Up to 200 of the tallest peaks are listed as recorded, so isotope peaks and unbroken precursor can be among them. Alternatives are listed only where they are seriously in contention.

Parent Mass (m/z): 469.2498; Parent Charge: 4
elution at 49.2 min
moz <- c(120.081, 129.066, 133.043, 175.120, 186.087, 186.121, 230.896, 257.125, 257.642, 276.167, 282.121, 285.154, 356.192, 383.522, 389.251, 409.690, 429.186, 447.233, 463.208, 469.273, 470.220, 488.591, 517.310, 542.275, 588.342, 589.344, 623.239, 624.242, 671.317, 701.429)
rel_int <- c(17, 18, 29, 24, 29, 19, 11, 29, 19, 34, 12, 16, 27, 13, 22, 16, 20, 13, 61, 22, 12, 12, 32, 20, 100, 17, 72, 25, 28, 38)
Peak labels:
175.120 y1
276.167 y2
389.251 y3
517.310 y4
588.342 y5
701.429 y6
447.233 b4
186.121 y3-H2O++
257.125 internal AAN
285.154 internal ANV
356.192 internal AANV
589.344 y5 M+1
ID: ISVM(+15.99)GGEQAANVLAQITR (probable)
Molecular formula: C78H136N24O27S
Calculated monoisotopic mass: 1872.9727 Da
Mass error: -1.4 ppm
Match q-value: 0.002
Protein match: Propionyl CoA carboxylase beta subunit (lpg1827, Q5ZUH1)
Position in protein: 442-459
Order not shown by the fragments: I1-M4, G5-V12

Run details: Species listed for the study: Legionella pneumophila subsp. pneumophila and Legionella pneumophila subsp. pneumophila str. Philadelphia 1. StrepXT affinity purification, SDS-PAGE, gel band excision, digestion, LC-MS/MS on Orbitrap Exploris 240. Experimental condition: strain: Philadelphia 1 (ATCC 33152); extract: StrepXT affinity purification, SDS-PAGE gel band. The protein sample was treated with trypsin for digestion. These spectra were measured on Orbitrap Exploris 240.